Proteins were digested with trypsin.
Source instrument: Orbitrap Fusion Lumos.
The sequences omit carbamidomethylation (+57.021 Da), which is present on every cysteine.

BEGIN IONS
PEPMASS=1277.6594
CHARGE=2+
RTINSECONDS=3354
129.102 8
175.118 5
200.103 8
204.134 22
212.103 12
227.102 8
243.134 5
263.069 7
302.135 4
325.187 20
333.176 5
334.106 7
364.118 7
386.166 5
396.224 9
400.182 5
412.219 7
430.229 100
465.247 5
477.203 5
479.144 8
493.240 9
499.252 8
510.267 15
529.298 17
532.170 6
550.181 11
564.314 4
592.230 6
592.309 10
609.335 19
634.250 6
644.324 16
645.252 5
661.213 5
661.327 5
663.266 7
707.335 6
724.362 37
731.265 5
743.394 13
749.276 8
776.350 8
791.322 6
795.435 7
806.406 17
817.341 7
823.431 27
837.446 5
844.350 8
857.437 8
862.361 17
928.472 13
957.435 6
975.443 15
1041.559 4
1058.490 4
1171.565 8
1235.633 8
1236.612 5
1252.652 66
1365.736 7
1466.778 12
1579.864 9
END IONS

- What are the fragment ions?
  204.134  y2
333.176  y3
430.229  y4
529.298  y5
644.324  y6
743.394  y7
857.437  y8
928.472  y9
1041.559  y10
1252.652  y12
1365.736  y13
1466.778  y14
1579.864  y15
200.103  b2
386.166  b4
634.250  b6
749.276  b7
862.361  b8
975.443  b9
129.102  y1-H2O
412.219  y4-H2O
1235.633  y12-NH3
731.265  b7-H2O
844.350  b8-H2O
957.435  b9-H2O
1171.565  b11-H2O
212.103  int PN
227.102  int PE
263.069  int DM[Oxidation]
325.187  int IPN
334.106  int ADM[Oxidation]
364.118  int DM[Oxidation]T
396.224  int PNIA
400.182  int ANVD
477.203  int M[Oxidation]TDL
479.144  int DM[Oxidation]TD
510.267  int PNIAN
609.335  int PNIANV

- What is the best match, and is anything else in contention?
  AQADM[Oxidation]TDLLLTIPNIANVDVPEGK, probability 99%

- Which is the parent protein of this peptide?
  Serine--tRNA ligase (CUC04_02260, A0A2G9IEY7), residues 97 to 120 (not unique: other genes encoding it, 11).

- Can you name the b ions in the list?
  b2, b4, b6, b7, b8 and b9.

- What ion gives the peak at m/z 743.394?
  m/z 743.394: y7, the last 7 residues (VDVPEGK), charge 1+.

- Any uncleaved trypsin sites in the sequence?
  No missed sites.